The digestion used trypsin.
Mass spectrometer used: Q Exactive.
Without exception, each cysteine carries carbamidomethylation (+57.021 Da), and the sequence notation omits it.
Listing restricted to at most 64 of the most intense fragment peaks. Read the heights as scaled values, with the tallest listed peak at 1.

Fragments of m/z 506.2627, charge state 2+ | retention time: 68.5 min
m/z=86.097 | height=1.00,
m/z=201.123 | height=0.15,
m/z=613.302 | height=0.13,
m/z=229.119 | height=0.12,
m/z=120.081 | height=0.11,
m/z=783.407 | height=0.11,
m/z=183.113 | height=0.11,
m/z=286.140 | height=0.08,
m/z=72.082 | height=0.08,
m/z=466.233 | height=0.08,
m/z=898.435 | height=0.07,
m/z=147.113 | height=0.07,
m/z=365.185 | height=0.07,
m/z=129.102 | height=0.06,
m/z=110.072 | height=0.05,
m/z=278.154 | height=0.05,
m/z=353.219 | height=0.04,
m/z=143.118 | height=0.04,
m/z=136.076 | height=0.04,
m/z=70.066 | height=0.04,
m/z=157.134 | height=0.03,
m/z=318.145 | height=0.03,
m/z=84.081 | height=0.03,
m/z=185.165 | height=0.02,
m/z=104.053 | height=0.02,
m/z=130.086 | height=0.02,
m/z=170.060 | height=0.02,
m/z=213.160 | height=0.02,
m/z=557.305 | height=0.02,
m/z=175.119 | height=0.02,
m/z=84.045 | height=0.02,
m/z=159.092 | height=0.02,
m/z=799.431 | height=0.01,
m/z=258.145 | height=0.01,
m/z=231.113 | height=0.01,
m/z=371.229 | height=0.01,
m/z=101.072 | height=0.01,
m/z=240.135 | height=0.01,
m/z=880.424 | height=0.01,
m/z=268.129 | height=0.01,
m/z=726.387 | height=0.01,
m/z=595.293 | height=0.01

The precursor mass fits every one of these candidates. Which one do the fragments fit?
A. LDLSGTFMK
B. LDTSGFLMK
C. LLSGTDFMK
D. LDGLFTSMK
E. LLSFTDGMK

Best fit: D
b and y ions matched to peaks: 5 for A, 5 for B, 4 for C, 10 for D and 3 for E.

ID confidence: confident, 99%
Assigned peaks:
immonium L/I: 86.097
a2: 201.123
y5: 613.302
b2: 229.119
immonium F: 120.081
y7: 783.407
b3: 286.140
y4: 466.233
y8: 898.435
y1: 147.113
y3: 365.185
y1-H2O: 129.102
y2: 278.154
immonium K-NH3: 84.081
immonium M: 104.053
y1-NH3: 130.086
a3: 258.145
y8-H2O: 880.424
b3-H2O: 268.129
y6: 726.387
y5-H2O: 595.293